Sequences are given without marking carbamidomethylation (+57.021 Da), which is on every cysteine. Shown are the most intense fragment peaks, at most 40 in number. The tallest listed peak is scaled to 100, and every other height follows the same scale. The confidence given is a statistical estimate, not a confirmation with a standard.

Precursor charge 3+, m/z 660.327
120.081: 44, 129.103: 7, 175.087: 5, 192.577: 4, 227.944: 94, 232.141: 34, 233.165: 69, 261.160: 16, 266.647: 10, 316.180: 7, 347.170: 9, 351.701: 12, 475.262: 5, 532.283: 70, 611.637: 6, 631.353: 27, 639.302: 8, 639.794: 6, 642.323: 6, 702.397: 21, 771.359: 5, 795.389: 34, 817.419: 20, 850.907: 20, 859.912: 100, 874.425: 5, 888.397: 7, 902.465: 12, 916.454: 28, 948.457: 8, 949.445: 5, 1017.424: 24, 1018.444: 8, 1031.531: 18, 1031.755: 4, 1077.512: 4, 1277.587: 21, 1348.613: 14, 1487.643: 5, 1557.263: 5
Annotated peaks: [(232.141, "y2 +GR"), (347.170, "y3 +D"), (475.262, "y4 +K"), (532.283, "y5 +G"), (266.647, "y5 2+"), (631.353, "y6 +V"), (316.180, "y6 2+"), (702.397, "y7 +A"), (351.701, "y7 2+"), (817.419, "y8 +D"), (948.457, "y9 +M"), (1077.512, "y10 +E"), (795.389, "y15 2+"), (859.912, "y16 2+ +E"), (916.454, "y17 2+ +I"), (261.160, "b2 +FI"), (902.465, "b8"), (1031.531, "b9 +E"), (1277.587, "b11 +MD"), (639.302, "b11 2+"), (1348.613, "b12 +A"), (874.425, "b16 2+"), (850.907, "y16-H2O 2+"), (233.165, "a2"), (120.081, "imm. F")]
Leading candidate: FIEGAREVEMDAVGKDGR
P(correct): 0.99
Theoretical neutral mass: 1977.9578 Da | Matched intensity: 76% | Backbone bonds with an ion: 12 of 17 | Order not shown by the fragments: G4-V8, G17-R18

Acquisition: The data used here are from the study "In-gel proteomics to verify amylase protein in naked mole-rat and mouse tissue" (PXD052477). Organisms in this study: Mus musculus and Heterocephalus glaber. Conditions of this sample: extract: in-gel tryptic digest. Enzymatic digestion was performed using trypsin. Run on Orbitrap Exploris 480, fragmented with HCD.